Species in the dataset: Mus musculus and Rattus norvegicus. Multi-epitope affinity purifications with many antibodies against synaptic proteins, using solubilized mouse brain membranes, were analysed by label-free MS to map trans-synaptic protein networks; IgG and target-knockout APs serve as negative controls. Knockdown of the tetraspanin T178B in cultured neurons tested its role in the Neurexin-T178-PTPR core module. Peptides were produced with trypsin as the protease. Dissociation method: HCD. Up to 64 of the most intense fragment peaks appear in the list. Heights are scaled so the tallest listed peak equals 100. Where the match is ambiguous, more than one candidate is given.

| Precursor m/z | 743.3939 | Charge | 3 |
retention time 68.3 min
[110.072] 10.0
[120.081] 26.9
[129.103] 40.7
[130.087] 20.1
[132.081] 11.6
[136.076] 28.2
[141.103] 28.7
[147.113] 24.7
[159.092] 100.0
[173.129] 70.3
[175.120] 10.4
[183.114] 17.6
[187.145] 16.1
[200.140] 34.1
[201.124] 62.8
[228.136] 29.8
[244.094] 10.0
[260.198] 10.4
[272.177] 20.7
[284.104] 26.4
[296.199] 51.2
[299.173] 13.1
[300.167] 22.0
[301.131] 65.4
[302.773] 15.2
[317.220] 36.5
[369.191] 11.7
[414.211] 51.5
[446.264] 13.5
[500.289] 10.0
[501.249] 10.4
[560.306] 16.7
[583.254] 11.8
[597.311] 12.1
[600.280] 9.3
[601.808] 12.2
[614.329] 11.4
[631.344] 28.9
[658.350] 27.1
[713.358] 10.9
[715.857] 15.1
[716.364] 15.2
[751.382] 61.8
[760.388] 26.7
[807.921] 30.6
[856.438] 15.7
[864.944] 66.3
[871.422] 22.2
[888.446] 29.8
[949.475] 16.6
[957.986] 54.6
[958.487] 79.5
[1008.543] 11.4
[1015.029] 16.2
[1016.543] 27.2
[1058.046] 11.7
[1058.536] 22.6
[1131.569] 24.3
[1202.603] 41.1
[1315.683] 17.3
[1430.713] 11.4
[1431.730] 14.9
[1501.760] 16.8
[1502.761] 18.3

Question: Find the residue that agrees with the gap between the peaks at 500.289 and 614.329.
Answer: Peak-to-peak difference 114.040; matches asparagine (N), residue mass 114.043.

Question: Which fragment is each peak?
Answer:
y1 147.113
y2 260.198
y3 317.220
y4 446.264
y5 560.306
y6 631.344
y7 760.388
y8 888.446
y9 1016.543
y10 1131.569
y11 1202.603
y11^2 601.808
y12 1315.683
y12^2 658.350
y13 1430.713
y13^2 715.857
y14 1501.760
y14^2 751.382
y15^2 807.921
y16^2 864.944
y17^2 957.986
y19^2 1058.046
b2 201.124
b4 500.289
b5 614.329
y1-H2O 129.103
y1-NH3 130.087
y8-NH3 871.422
y16-NH3^2 856.438
y17-NH3^2 949.475
b2-H2O 183.114
b3-H2O 296.199
b5-NH3 597.311
a2 173.129
int NI-CO 200.140
int NI 228.136
int NE 244.094
int NIA 299.173
int WN 301.131
int SIWN 501.249
Imm-W 159.092
y13^2 M+1 716.364
y17^2 M+1 958.487
y14 M+1 1502.761

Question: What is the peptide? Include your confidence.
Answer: LSIWNIADIADKQEANEGLK
Posterior probability: 0.99

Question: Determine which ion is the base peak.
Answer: Peak at m/z 159.092, assigned Imm-W: the immonium ion of tryptophan.

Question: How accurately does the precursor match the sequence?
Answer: The error is +5.1 ppm relative to the theoretical m/z of 743.3901.

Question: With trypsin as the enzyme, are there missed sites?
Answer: It contains 1, located after K12.